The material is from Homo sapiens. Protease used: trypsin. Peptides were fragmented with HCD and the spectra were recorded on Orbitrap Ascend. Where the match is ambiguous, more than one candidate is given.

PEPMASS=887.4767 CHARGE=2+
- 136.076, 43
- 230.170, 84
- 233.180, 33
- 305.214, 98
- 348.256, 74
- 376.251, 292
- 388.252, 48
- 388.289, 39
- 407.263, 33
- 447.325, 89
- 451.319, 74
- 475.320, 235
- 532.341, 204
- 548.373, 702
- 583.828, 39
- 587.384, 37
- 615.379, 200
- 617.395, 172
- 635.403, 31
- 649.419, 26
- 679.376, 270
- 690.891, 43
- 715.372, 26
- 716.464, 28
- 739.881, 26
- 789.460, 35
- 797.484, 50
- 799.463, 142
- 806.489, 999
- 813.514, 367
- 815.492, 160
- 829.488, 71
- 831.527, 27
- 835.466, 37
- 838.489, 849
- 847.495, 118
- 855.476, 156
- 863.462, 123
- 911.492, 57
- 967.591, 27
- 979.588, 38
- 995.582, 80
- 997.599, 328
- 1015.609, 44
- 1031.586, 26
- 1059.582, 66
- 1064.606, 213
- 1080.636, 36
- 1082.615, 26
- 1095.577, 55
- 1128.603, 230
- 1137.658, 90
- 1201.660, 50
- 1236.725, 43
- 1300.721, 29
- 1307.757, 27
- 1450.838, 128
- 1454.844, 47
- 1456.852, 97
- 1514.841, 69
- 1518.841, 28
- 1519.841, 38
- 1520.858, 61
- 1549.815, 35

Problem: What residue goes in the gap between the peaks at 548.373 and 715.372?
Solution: Between the peaks lies a gap of 166.999, matching serine (S) with phosphorylation, for which the residue mass is 166.998.

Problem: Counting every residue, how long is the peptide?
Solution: 11 residues.

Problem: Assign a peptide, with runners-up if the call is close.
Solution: (+304.21)-AVGM(+15.99)PSPVS(+79.97)PK(+304.21)
Confidence in the match: almost certain, 99%
Other candidates: none found

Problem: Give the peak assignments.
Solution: 305.21 (tag ion) | 348.26 (a1) | 376.25 (b1) | 407.26 (y5-H3PO4^2) | 447.33 (a2) | 451.32 (y1) | 475.32 (b2) | 532.34 (b3) | 548.37 (y2) | 615.38 (b4-CH4SO) | 617.40 (y3-H3PO4) | 679.38 (b4) | 715.37 (y3) | 716.46 (y4-H3PO4) | 799.46 (b6-CH4SO) | 813.51 (y5-H3PO4) | 835.47 (a6) | 838.49 (precursor-H3PO4^2) | 855.48 (precursor-CH4SO^2) | 863.46 (b6) | 911.49 (y5) | 995.58 (b8-CH4SO) | 997.60 (y7-H3PO4) | 1031.59 (a8) | 1059.58 (b8) | 1095.58 (y7) | 1128.60 (b9-H3PO4) | 1201.66 (y9-H3PO4) | 1300.72 (y10-H3PO4)

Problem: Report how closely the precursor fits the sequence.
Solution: The expected m/z is 887.4769, making the error -0.3 ppm.

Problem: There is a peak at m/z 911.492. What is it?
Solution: m/z 911.492 = y5; the last 5 residues (PVSPK), charge 1+.

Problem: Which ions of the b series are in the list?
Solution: b1, b2, b3, b4, b6 and b8.

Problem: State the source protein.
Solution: AF4/FMR2 family member 4 (AFF4, Q9UHB7), residues 1050 to 1060.